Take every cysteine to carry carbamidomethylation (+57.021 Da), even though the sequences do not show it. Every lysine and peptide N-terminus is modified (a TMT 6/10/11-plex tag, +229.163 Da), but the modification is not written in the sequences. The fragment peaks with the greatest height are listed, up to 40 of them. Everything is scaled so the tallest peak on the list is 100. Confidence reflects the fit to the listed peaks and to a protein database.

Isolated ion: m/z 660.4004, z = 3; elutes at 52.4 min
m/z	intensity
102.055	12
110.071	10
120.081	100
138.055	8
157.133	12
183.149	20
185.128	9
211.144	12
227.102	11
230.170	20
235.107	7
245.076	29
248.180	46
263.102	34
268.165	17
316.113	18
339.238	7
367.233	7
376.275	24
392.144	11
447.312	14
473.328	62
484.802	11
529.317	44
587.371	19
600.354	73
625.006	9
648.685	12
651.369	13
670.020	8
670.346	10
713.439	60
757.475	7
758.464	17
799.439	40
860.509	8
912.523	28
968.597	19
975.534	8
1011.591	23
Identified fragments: 102.055 = immonium E, 230.170 = intact tag, 268.165 = PLG internal, 367.233 = VPLG internal, 376.275 = y1, 473.328 = y2, 484.802 = y7++, 529.317 = a3, 758.464 = y5, 799.439 = b5, 912.523 = b6, 968.597 = y7, 1011.591 = b7
Peptide: EPTLEIVPLGVEPK
Certainty: 0.90
Alternatives: -
Elemental formula: C86[13C]8H157N17[15N]2O26; Monoisotopic mass: 1978.1756 Da; Cleavages seen: 6 of 13; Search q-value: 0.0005

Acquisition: Sampled organism(s): Oceanidesulfovibrio marinus. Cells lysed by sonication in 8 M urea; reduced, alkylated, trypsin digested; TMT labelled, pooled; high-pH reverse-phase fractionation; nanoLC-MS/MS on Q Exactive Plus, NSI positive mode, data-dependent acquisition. Sample conditions: run type: fraction series; strain: CS1; material: cells. The peptides come from proteins digested with trypsin. Acquisition: HCD on Q Exactive Plus.